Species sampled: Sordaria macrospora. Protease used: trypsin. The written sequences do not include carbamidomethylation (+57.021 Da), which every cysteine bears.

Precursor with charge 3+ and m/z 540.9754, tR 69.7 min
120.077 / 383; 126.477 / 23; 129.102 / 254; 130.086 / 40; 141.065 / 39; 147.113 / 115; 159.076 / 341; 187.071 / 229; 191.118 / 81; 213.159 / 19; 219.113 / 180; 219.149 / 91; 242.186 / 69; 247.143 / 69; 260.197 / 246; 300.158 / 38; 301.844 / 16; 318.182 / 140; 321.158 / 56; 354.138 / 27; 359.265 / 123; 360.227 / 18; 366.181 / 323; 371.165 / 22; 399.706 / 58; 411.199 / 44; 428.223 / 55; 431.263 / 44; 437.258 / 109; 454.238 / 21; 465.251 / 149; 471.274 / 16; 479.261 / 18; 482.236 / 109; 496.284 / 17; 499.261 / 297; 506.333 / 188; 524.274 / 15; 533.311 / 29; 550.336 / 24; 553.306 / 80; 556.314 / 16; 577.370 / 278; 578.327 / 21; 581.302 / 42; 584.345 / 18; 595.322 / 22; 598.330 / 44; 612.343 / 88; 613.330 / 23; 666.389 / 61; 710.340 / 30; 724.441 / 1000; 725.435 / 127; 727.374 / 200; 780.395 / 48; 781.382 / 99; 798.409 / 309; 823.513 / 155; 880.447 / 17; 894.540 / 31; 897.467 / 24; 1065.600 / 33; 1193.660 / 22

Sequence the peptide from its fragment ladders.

Neutral precursor mass: 1619.904 Da, from m/z 540.9754 at charge 3+.

Starting from water plus a proton (19.018), the y series reads from the C-terminus:
y1 147.113: +128.095 = K
y2 260.197: +113.084 = L/I
y3 359.265: +99.068 = V
y4 506.333: +147.068 = F
y5 577.370: +71.037 = A
y6 724.441: +147.071 = F
y7 823.513: +99.072 = V
y8 894.540: +71.027 = A
y10 1065.600: +171.060 = possibly G + N
y11 1193.660: +128.060 = Q
From: last y ion; to: whole peptide (MH+); difference: 427.25 = an unread stretch

b series read N-terminus first; origin at a proton (1.007):
b? 187.071: +186.064 = possibly W, or A + D, or E + G
b? 300.158: +113.087 = L/I
b? 556.314: +256.156 = possibly K + Q
b? 613.330: +57.016 = G
b? 727.374: +114.044 = N
b? 798.409: +71.035 = A
b? 897.467: +99.058 = V

Between the cleavages of b 300.158 and y 1193.660, by the precursor mass: 128.10 = K

Sequence with mass gaps: [186.064]LKQGNAVFAFVLK. Each L may be isoleucine.

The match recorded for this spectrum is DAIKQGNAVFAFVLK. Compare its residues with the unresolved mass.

186.064 Da is DA, whose residues add up to 186.064.
The whole peptide comes to 1619.904 Da, against 1619.904 measured.

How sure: 99%
Ions assigned:
129.102,y1-H2O
130.086,y1-NH3
147.113,y1
159.076,a2
187.071,b2
191.118,int. FA-CO
213.159,int. VL
219.113,int. FA
219.149,int. VF-CO
242.186,y2-H2O
247.143,int. VF
260.197,y2
300.158,b3
318.182,int. AVF
359.265,y3
360.227,int. FVL
366.181,int. FAF
371.165,int. QGNA
399.706,b8++
428.223,int. KQGN
431.263,int. AFVL
465.251,int. VFAF
496.284,y9-NH3++
506.333,y4
533.311,y10++
556.314,b5
577.370,y5
595.322,b6-H2O
613.330,b6
710.340,b7-NH3
724.441,y6
727.374,b7
780.395,b8-H2O
781.382,b8-NH3
798.409,b8
823.513,y7
880.447,b9-NH3
894.540,y8
897.467,b9
1065.600,y10
1193.660,y11